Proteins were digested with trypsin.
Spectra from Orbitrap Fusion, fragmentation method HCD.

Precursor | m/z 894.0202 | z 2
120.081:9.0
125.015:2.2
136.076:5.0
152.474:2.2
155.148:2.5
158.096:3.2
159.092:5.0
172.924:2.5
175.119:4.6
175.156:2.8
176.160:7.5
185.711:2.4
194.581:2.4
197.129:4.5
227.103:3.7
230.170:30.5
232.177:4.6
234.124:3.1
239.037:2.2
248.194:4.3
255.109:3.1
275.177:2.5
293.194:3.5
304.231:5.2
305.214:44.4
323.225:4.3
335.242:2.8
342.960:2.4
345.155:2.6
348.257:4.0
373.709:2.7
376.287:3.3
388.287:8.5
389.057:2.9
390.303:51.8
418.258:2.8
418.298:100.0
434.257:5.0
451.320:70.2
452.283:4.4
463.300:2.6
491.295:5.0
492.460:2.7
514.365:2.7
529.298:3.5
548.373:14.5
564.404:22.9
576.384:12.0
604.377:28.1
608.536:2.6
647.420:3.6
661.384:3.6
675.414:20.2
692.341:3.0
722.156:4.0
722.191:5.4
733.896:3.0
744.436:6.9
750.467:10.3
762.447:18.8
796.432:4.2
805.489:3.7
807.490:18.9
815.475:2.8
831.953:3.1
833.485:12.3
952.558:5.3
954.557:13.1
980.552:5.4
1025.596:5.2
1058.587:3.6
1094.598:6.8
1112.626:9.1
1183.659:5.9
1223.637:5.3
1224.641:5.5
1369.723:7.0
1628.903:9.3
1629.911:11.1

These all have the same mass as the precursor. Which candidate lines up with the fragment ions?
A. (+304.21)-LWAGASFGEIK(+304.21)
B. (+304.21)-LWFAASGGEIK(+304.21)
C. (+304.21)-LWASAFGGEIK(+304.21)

Option C, (+304.21)-LWASAFGGEIK(+304.21). Per candidate, the matched b and y ions number 11 for A, 11 for B and 16 for C.

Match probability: 99%
Peak labels: [(451.32, "y1"), (564.40, "y2"), (750.47, "y4"), (807.49, "y5"), (954.56, "y6"), (1025.60, "y7"), (1112.63, "y8"), (1183.66, "y9"), (418.30, "b1"), (604.38, "b2"), (675.41, "b3"), (762.45, "b4"), (833.49, "b5"), (980.55, "b6"), (1094.60, "b8"), (1223.64, "b9"), (744.44, "b4-H2O"), (815.48, "b5-H2O"), (390.30, "a1"), (576.38, "a2"), (647.42, "a3"), (805.49, "a5"), (952.56, "a6"), (345.16, "internal-WAS"), (120.08, "imm F"), (159.09, "imm W"), (305.21, "tag ion"), (1224.64, "b9 M+1")]